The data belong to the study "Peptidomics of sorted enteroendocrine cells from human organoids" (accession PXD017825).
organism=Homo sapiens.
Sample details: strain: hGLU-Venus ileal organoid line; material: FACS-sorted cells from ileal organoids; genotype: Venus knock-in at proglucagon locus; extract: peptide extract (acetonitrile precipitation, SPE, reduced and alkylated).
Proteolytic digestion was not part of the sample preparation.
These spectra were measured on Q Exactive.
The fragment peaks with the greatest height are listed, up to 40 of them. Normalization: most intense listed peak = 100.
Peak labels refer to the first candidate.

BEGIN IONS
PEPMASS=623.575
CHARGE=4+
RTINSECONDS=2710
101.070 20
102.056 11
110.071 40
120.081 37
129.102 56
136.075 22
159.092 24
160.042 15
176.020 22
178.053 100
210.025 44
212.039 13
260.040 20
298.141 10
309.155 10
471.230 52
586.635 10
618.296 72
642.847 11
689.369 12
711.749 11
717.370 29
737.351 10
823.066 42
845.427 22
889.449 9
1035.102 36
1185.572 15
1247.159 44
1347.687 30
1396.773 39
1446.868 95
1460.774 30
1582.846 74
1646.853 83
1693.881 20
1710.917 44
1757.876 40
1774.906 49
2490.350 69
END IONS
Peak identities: 1646.853 y(13), 1582.846 y(13)-CH4SO, 618.296 b(5), 471.230 b(4), 1774.906 y(14), 1710.917 y(14)-CH4SO, 1757.876 y(14)-NH3, 1396.773 y(12)-CH4SO, 120.081 imm(F), 1347.687 y(11), 1460.774 y(12), 717.370 b(6), 159.092 imm(W), 845.427 b(7), 101.070 imm(Q), 689.369 a(6)
What it could be: {"RAQDFVQWLM[Oxidation]NTKRNRNNIA": "highly likely, 90%"}
Calculated monoisotopic mass: 2490.2662 Da; Explained intensity: 47%; Cleavages seen: 6 of 19; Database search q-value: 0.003; Protein match: Pro-glucagon (GCG, P01275); Residues: 70-89; Organism: Homo sapiens; Stretches of unproven order: R1-D4, M10-A20